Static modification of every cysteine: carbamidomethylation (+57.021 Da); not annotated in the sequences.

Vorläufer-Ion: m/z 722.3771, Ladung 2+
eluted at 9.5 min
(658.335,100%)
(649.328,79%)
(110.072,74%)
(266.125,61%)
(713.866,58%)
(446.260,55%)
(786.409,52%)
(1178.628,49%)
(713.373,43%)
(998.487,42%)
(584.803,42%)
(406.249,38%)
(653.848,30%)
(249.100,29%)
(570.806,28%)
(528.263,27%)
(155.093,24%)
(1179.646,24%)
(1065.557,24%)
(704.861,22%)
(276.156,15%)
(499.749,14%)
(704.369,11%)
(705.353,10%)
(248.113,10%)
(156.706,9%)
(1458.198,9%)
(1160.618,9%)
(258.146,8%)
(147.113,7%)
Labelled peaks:
658.34: y6
649.33: b11++
110.07: imm. H
266.13: b2
713.87: precursor-NH3++
446.26: y4
786.41: b6
1178.63: y10
713.37: precursor-H2O++
998.49: b8
584.80: b10++
653.85: y11++
249.10: b2-NH3
528.26: b9++
1065.56: y9
276.16: y2
499.75: b8++
248.11: b2-H2O
1160.62: y10-H2O
258.15: y2-H2O
147.11: y1
Best match: HQLNRHPDGLEK (99%)
PTMs: none; Elemental formula: C61H98N22O19; Cleavages seen: 8 of 11; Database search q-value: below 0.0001; Source protein: NADH-quinone oxidoreductase subunit I (nuoI, Q0RRW0); Location: 41-52; Residues the ladder does not order: N4-H6, P7-D8

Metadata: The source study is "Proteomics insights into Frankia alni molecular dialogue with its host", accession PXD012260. organism=Frankia alni ACN14a. Protease used: trypsin. Run on Q Exactive.